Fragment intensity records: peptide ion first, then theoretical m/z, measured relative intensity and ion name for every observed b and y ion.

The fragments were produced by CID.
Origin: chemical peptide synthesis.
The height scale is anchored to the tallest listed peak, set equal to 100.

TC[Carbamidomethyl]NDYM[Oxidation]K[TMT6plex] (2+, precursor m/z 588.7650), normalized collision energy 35
262.086 42 b2
376.129 81 b3
401.204 4 y4++
458.226 21 y5++
491.155 42 b4
523.311 90 y2
538.241 37 y6++
654.219 17 b5
686.374 60 y3
801.254 56 b6
915.444 100 y5

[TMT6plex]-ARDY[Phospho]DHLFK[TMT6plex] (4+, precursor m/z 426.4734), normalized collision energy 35
229.158 1 b2++
262.176 4 y2++
286.671 3 b3++
318.718 6 y3++
356.488 24 b6+++
376.276 47 y1
387.247 7 y4++
394.183 21 b7+++
408.186 3 b4++
416.195 2 y7+++
443.206 5 b8+++
444.761 1 y5++
465.700 30 b5++
523.344 78 y2
534.229 100 b6++
566.276 2 y6++
572.335 1 b3
590.771 11 b7++
636.428 4 y3
930.392 4 b5

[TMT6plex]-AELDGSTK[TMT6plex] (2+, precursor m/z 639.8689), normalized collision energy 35
301.207 10 b1
376.276 13 y1
430.250 26 b2
477.323 10 y2
489.769 2 y7++
543.334 12 b3
564.355 5 y3
621.377 100 y4
658.361 86 b4
715.382 5 b5
736.404 18 y5
802.414 9 b6
849.488 19 y6
903.462 5 b7
978.531 11 y7

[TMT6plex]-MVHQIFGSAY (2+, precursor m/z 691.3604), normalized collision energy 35
253.118 2 y2
340.150 1 y3
361.211 3 b1
397.172 2 y4
419.744 31 b5++
460.279 6 b2
461.725 1 y8++
493.278 29 b6++
511.259 1 y9++
521.789 40 b7++
544.240 36 y5
565.305 26 b8++
597.338 13 b3
600.823 100 b9++
657.324 5 y6
725.397 9 b4
785.383 5 y7
838.481 29 b5
922.442 3 y8
985.549 8 b6
1042.571 3 b7

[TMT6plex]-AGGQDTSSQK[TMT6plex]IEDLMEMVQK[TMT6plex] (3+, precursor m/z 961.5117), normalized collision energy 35
301.207 2 b1
358.229 1 b2
376.276 9 y1
415.250 1 b3
432.247 1 y5++
504.334 9 y2
543.309 3 b4
603.403 7 y3
658.336 22 b5
676.344 1 y9++
709.886 11 b10++
732.886 2 y10++
734.443 11 y4
759.383 3 b6
766.428 7 b11++
830.949 12 b12++
846.415 5 b7
863.486 11 y5
888.462 100 b13++
911.515 8 y11++
933.448 11 b8
945.004 11 b14++
975.544 2 y12++
994.526 9 y6
1010.525 14 b15++
1019.060 2 y13++
1061.506 7 b9
1062.576 5 y14++
1075.046 27 b16++
1107.610 32 y7
1113.100 27 y15++
1140.566 17 b17++
1170.613 4 y16++
1190.100 7 b18++
1222.637 8 y8
1234.642 2 y17++
1254.130 6 b19++
1263.153 3 y18++
1291.664 8 y19++
1351.680 7 y9
1418.764 1 b10
1464.764 4 y10
1775.918 1 b13

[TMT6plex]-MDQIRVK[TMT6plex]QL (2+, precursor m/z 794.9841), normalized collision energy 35
361.211 4 b1
437.244 2 b5++
476.238 34 b2
493.340 1 y6++
557.369 100 y7++
604.296 8 b3
614.882 16 y8++
617.418 11 y3
665.407 32 b7++
716.487 49 y4
717.380 34 b4
729.437 42 b8++
872.588 6 y5
873.481 10 b5
972.550 4 b6
985.672 6 y6
1113.731 34 y7
1228.757 7 y8
1329.808 1 b7

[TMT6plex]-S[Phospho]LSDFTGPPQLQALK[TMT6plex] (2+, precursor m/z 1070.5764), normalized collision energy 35
376.276 54 y1
397.169 4 b1
489.360 21 y2
510.253 3 b2
560.397 17 y3
562.355 11 y8++
590.866 9 y9++
597.285 4 b3
641.390 5 y10++
688.456 13 y4
712.312 19 b4
714.924 4 y11++
772.438 9 y12++
801.540 20 y5
815.954 13 y13++
859.380 16 b5
872.496 12 y14++
929.598 18 y6
960.428 19 b6
1017.449 69 b7
1026.651 100 y7
1114.502 10 b8
1123.704 37 y8
1180.725 34 y9
1211.555 10 b9
1281.773 19 y10
1339.613 6 b10
1428.841 33 y11
1452.697 8 b11
1543.868 7 y12
1580.756 5 b12
1630.900 4 y13
1651.793 4 b13
1743.984 3 y14
1764.877 12 b14

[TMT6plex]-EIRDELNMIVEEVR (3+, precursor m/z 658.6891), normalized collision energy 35
274.187 54 y2
359.213 8 b1
372.716 23 y6++
403.230 15 y3
436.737 15 b5++
532.273 8 y4
550.301 23 b7++
615.821 38 b8++
616.321 15 y10++
628.398 23 b3
631.341 46 y5
672.363 46 b9++
673.835 15 y11++
721.897 23 b10++
743.425 23 b4
744.425 23 y6
751.885 15 y12++
786.419 69 b11++
808.427 46 y13++
850.940 100 b12++
872.468 46 b5
875.466 8 y7
900.474 15 b13++
1102.593 8 y9

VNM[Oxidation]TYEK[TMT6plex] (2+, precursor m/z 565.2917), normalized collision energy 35
214.119 6 b2
361.154 13 b3
376.276 55 y1
458.736 55 y5++
462.202 16 b4
505.318 100 y2
515.757 35 y6++
625.265 39 b5
668.382 58 y3
754.308 16 b6
769.429 55 y4
916.465 13 y5

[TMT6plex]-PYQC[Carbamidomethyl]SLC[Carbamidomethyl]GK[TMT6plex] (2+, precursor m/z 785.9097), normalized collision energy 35
327.223 3 b1
376.276 36 y1
433.297 53 y2
490.286 55 b2
541.270 11 y7++
593.328 94 y3
618.345 73 b3
622.802 5 y8++
706.412 46 y4
778.376 86 b4
793.444 41 y5
865.408 41 b5
953.475 100 y6
978.492 47 b6
1081.533 49 y7
1138.522 26 b7
1195.544 18 b8
1244.596 23 y8

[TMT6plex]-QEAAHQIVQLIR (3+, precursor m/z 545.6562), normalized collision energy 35
175.119 4 y1
288.203 5 y2
358.229 1 b1
383.706 40 b5++
401.287 7 y3
435.282 3 y7++
447.735 100 b6++
487.271 20 b2
504.277 63 b7++
529.346 22 y4
558.308 10 b3
574.849 6 y10++
617.841 10 b9++
628.414 57 y5
629.346 84 b4
639.370 2 y11++
674.383 10 b10++
730.925 8 b11++
741.498 60 y6
766.405 23 b5
869.557 32 y7

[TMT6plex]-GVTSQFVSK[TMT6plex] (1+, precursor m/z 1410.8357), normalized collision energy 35
463.308 22 y2
487.308 8 b3
562.376 15 y3
574.340 9 b4
702.398 56 b5
709.445 25 y4
837.503 12 y5
849.467 100 b6
924.535 25 y6
948.535 97 b7
1025.583 35 y7
1035.567 53 b8
1124.651 13 y8

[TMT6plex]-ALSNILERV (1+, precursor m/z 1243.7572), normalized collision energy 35
414.291 8 b2
501.323 11 b3
516.314 1 y4
615.366 35 b4
629.398 4 y5
728.450 51 b5
743.441 7 y6
830.473 5 y7
841.534 54 b6
943.557 5 y8
970.577 100 b7
1126.678 78 b8